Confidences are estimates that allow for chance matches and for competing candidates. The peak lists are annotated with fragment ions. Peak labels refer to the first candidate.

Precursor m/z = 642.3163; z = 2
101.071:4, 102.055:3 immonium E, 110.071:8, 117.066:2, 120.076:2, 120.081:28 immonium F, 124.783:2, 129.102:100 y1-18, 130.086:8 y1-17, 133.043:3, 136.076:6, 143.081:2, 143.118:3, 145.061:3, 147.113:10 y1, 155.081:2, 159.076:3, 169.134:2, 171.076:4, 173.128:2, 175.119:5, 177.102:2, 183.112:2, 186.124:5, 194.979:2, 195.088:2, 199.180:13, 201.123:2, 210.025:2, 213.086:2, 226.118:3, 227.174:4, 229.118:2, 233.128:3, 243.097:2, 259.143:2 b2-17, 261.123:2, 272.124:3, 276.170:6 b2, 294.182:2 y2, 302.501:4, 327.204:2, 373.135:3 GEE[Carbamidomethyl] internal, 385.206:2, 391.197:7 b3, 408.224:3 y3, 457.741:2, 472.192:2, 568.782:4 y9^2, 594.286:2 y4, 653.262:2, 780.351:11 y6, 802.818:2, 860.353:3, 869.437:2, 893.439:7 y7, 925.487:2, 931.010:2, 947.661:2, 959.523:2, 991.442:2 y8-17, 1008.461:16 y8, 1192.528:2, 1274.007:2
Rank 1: FKDLGEE[Carbamidomethyl]NFK (0.70)
Precursor neutral mass: 1282.618 Da

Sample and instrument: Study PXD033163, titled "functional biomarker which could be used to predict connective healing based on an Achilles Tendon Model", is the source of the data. Taxon: Homo sapiens. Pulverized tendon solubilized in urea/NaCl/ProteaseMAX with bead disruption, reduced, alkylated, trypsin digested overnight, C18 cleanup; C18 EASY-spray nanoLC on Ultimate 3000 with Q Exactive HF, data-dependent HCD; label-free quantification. Recorded for this sample: material: Achilles tendon biopsy; clinical group: acute Achilles tendon rupture; method: C18 nanoLC, Q Exactive HF, data-dependent HCD. The proteins had been digested by trypsin. Fragment ions were generated by HCD.